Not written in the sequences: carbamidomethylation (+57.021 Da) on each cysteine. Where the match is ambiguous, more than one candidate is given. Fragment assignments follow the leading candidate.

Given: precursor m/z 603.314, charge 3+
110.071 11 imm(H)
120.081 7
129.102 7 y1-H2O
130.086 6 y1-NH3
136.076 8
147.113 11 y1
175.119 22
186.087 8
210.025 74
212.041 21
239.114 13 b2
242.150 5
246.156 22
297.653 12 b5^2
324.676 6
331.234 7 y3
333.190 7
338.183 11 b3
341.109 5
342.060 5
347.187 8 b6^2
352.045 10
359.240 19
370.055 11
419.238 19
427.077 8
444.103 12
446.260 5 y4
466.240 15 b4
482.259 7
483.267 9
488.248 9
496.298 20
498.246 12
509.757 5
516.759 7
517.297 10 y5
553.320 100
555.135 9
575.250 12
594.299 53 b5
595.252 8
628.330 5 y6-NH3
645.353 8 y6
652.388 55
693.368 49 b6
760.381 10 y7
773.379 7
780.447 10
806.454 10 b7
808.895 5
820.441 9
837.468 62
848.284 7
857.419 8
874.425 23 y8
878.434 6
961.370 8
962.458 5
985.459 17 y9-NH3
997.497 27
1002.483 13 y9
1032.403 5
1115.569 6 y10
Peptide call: THVQQVIQNDQADAIK [99%]
Modifications: none
Formula: C76H126N24O27
Calculated monoisotopic mass: 1806.9224 Da
Cleavages seen: 13 of 15
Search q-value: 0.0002

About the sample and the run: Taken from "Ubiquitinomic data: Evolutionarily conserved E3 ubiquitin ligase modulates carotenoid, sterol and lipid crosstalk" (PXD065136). The sample was prepared from Phaffia rhodozyma. Recorded for this sample: strain: CBS 6938; genotype: wild type; material: cells; time: 12 h culture; extract: K-ε-GG ubiquitin remnant peptide enrichment. Proteins were digested with trypsin. For these measurements the instrument was Q Exactive HF-X and fragmentation was done by HCD.